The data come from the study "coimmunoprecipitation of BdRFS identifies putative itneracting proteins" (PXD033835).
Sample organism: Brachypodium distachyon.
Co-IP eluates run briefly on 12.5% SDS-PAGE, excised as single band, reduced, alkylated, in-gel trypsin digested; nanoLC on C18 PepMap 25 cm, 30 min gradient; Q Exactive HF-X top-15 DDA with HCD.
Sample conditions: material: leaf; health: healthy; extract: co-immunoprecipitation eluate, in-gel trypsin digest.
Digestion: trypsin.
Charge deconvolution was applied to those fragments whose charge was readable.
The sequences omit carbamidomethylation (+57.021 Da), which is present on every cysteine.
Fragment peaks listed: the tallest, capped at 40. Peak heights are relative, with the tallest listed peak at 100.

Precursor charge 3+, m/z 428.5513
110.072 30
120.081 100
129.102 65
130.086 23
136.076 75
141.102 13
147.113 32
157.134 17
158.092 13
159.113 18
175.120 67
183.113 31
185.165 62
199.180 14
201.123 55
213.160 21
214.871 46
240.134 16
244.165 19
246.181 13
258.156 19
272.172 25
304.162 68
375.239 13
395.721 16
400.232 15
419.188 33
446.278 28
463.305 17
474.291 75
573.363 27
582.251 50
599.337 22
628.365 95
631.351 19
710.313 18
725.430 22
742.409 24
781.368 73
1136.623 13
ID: KFVAQGAYDT[Formyl]R
Confidence in the match: 0.90
Close rivals: none
Molecular formula: C57H86N16O18 | Calculated monoisotopic mass: 1282.6306 Da | Precursor mass error: +1.1 ppm | Bonds covered: 8 of 10 | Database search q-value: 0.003 | Precursor neutral mass: 1282.632 Da | Order taken from the database: K1-V3
Marked peaks:
110.072 30 ?
120.081 100 Imm-F
129.102 65 ?
130.086 23 ?
136.076 75 Imm-Y
141.102 13 ?
147.113 32 ?
157.134 17 ?
158.092 13 y(1)-NH3
159.113 18 ?
175.120 67 y(1)
183.113 31 ?
185.165 62 ?
199.180 14 ?
201.123 55 ?
213.160 21 ?
214.871 46 ?
240.134 16 ?
244.165 19 ?
246.181 13 ?
258.156 19 b(2)-H2O
272.172 25 ?
304.162 68 y(2)
375.239 13 b(3)
395.721 16 ?
400.232 15 ?
419.188 33 y(3)
446.278 28 b(4)
463.305 17 ?
474.291 75 ?
573.363 27 ?
582.251 50 y(4)
599.337 22 ?
628.365 95 ?
631.351 19 b(6)
710.313 18 y(6)
725.430 22 ?
742.409 24 ?
781.368 73 ?
1136.623 13 ?